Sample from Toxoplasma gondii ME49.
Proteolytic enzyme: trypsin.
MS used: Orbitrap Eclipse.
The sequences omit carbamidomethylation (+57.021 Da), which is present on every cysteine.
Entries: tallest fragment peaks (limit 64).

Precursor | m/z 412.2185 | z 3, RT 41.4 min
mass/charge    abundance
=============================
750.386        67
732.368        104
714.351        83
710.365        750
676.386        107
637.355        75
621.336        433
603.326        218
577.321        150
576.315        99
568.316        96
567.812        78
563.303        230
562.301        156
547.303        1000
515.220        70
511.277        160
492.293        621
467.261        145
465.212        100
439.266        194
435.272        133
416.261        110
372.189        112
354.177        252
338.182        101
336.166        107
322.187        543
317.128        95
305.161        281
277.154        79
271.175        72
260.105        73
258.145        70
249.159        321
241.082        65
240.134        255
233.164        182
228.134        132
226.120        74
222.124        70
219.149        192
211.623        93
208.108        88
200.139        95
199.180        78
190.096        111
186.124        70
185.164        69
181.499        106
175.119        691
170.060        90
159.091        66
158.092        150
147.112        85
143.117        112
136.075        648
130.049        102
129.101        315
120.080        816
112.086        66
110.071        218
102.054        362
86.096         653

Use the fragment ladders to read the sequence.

At charge 3+, a precursor m/z of 412.2185 gives a neutral mass of 1233.634 Da.

Reading from the C-terminal end, the y series starts at water plus a proton (19.018):
y1 175.119: +156.101 = R
y2 322.187: +147.068 = F
y3 435.272: +113.085 = L/I
y4 492.293: +57.021 = G
y5 621.336: +129.043 = E
y6 750.386: +129.050 = E
From the end of the y ladder to the whole peptide (MH+): 484.25 = an unread stretch

b-ion ladder, read starting at the N-terminus, from a single proton (1.007):
b2 258.145: +257.138 = perhaps E + K, or R + T (order unknown)
b3 372.189: +114.044 = N

b 372.189 plus y 750.386 differs from the neutral mass plus two protons by 113.07 = L/I

Partial sequence: (257.138 Da)NLEEGLFR. I and L are not distinguished.

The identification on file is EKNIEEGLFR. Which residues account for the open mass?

257.138: EK, 257.138 by calculation
Whole peptide: calculated 1233.635 Da, measured 1233.634.

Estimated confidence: confident, 99%
Peak annotations: immonium L/I 86.096 | a1 102.054 | immonium R-NH3 112.086 | immonium F 120.080 | y1-NH3 158.092 | y1 175.119 | int. NI-CO 200.139 | int. NI 228.134 | b2-H2O 240.134 | b2 258.145 | y2-NH3 305.161 | y2 322.187 | b3-H2O 354.177 | b3 372.189 | y3 435.272 | b4-H2O 467.261 | y4 492.293 | y5-H2O 603.326 | y5 621.336 | y6-H2O 732.368 | y6 750.386